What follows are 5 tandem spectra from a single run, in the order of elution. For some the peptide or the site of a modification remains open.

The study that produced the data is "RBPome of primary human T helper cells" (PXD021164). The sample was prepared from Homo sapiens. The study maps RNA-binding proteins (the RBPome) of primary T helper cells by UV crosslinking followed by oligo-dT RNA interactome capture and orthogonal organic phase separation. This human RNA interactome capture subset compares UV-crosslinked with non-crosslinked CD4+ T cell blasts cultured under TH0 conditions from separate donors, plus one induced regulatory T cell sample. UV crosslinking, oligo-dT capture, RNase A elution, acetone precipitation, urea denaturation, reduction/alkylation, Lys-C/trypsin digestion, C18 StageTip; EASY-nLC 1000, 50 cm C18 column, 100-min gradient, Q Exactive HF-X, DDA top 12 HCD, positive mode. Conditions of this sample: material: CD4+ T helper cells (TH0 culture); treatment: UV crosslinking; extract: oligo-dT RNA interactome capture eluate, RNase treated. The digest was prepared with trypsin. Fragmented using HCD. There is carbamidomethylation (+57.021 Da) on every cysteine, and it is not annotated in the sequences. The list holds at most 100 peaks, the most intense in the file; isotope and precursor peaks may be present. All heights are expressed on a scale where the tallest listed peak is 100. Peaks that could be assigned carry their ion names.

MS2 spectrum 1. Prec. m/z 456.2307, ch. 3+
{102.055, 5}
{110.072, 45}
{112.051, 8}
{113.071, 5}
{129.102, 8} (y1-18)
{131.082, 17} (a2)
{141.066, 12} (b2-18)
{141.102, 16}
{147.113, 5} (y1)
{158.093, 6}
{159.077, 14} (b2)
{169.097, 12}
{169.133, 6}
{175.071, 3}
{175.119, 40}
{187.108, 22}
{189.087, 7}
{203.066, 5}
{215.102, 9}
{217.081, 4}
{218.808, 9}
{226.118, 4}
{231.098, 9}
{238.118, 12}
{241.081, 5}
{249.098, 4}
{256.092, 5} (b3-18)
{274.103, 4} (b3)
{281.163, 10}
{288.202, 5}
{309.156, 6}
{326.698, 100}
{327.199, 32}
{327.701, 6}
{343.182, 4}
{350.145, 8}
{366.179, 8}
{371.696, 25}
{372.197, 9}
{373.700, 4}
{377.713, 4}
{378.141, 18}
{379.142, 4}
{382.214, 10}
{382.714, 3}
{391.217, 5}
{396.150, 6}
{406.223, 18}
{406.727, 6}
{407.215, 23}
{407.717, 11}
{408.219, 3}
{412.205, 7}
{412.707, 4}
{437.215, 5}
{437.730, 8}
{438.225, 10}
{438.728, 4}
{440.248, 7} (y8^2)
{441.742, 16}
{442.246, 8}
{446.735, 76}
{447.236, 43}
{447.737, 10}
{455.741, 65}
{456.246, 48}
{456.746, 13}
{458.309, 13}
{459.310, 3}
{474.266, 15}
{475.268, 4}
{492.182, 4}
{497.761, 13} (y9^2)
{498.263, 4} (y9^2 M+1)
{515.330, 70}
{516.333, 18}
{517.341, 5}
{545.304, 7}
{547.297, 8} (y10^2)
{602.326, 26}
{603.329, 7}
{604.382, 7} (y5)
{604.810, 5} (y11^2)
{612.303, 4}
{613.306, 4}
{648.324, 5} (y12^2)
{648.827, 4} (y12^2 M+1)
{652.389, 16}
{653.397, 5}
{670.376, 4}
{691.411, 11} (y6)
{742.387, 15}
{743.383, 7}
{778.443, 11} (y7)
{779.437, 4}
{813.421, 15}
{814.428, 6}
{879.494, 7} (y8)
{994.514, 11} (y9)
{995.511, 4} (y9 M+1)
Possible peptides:
1) ASDVDTSSSTLRK	0.90
Modified residues: none
Chemical formula: C54H95N17O24
Stretches of unproven order: S9-R12

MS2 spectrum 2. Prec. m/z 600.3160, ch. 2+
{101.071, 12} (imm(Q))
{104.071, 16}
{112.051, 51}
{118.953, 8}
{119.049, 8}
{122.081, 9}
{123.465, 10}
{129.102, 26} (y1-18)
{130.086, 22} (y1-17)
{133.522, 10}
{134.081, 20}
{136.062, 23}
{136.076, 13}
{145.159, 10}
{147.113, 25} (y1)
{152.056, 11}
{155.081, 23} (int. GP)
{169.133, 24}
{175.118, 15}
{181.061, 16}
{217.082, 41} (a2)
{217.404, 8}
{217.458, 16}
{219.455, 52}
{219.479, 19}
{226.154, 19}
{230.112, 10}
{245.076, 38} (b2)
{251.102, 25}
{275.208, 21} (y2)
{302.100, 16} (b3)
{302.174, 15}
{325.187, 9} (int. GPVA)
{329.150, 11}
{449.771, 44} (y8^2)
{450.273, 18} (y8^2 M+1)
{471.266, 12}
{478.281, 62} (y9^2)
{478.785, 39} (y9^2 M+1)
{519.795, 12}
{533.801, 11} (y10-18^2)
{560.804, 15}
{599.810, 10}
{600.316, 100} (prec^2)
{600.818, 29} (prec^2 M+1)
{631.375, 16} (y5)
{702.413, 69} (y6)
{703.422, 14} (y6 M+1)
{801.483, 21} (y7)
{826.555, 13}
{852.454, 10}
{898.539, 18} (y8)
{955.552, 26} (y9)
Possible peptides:
1) DEGPVAEQVKK	0.99
Modified residues: none
Chemical formula: C51H86N14O19
Stretches of unproven order: D1-E2, E7-V9

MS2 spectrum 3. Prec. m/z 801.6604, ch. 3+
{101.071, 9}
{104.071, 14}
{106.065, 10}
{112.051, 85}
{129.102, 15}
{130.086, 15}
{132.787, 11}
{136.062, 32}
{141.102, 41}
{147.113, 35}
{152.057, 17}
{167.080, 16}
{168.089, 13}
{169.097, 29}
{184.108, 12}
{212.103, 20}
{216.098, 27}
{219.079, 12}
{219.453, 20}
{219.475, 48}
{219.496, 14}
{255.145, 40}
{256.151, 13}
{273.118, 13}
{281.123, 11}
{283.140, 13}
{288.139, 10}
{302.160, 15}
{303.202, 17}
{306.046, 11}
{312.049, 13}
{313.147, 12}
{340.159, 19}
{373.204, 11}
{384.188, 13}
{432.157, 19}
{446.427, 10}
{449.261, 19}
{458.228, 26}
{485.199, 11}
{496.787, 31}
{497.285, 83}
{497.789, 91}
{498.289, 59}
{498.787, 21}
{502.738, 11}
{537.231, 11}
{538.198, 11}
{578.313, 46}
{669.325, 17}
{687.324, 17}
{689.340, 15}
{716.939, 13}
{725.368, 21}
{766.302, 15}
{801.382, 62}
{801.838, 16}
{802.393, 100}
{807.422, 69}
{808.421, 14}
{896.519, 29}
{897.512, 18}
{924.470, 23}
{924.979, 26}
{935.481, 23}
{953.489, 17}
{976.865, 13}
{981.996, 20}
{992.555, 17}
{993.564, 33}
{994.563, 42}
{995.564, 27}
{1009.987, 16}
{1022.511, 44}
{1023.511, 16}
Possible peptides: no peptide assigned

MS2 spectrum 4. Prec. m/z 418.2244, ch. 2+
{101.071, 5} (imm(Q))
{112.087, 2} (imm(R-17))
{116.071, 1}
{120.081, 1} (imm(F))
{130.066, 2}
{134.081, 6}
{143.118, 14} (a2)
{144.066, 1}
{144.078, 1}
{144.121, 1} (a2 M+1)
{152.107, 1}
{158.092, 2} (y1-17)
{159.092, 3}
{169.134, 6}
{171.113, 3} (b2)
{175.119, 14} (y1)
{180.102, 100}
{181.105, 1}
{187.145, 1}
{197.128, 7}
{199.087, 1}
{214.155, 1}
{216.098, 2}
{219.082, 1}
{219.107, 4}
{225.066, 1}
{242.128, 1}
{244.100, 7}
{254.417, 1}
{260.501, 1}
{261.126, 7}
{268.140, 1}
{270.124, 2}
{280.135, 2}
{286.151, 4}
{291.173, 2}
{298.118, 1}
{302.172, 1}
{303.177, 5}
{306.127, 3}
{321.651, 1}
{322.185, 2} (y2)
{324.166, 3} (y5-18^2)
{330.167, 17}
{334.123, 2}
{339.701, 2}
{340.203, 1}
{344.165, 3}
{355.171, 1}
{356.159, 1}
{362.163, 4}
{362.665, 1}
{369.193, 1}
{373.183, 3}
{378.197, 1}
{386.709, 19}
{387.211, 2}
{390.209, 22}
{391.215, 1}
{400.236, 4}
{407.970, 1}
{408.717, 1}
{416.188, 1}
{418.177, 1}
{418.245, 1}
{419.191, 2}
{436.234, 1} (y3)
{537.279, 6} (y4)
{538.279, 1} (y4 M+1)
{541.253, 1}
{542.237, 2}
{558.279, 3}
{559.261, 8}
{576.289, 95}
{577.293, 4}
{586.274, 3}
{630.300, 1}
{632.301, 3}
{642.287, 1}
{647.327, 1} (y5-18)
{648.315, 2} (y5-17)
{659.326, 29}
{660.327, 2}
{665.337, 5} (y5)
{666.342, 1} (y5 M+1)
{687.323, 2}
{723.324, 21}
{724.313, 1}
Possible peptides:
1) GLQTNFR	0.90
Modified residues: none
Chemical formula: C36H58N12O11
Stretches of unproven order: G1-L2

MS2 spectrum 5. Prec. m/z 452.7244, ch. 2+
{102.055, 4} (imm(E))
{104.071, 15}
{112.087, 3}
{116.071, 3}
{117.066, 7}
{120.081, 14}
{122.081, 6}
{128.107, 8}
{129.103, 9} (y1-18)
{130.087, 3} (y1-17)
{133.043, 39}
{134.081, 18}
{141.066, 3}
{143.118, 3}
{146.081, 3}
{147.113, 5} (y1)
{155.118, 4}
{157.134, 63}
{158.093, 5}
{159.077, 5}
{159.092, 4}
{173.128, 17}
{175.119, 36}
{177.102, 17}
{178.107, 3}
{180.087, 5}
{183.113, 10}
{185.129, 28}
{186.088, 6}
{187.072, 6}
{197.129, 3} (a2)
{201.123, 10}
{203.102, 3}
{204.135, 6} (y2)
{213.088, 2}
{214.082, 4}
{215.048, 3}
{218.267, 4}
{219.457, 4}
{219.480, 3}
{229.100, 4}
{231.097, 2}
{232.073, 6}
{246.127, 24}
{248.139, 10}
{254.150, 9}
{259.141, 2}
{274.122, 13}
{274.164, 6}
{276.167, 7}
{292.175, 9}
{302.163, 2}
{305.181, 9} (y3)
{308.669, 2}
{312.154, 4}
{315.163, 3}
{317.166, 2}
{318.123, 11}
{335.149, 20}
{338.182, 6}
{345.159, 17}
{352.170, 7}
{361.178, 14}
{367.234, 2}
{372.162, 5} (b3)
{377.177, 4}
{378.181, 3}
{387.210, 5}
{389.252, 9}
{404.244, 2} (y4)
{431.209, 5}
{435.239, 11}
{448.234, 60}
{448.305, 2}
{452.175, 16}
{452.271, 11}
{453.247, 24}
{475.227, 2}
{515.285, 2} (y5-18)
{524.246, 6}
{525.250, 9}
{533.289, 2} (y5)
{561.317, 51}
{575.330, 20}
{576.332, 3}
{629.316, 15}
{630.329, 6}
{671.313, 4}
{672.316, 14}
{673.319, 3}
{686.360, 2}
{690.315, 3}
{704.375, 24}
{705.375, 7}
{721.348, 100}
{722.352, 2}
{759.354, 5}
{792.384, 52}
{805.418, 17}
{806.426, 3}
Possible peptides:
1) [-17.0265]-QLM[+15.9949]EVTGK	0.90
Modified residues: cyclisation to pyroglutamate on the N-terminus and oxidation on M3
Chemical formula: C38H65N9O14S
Stretches of unproven order: Q1-M3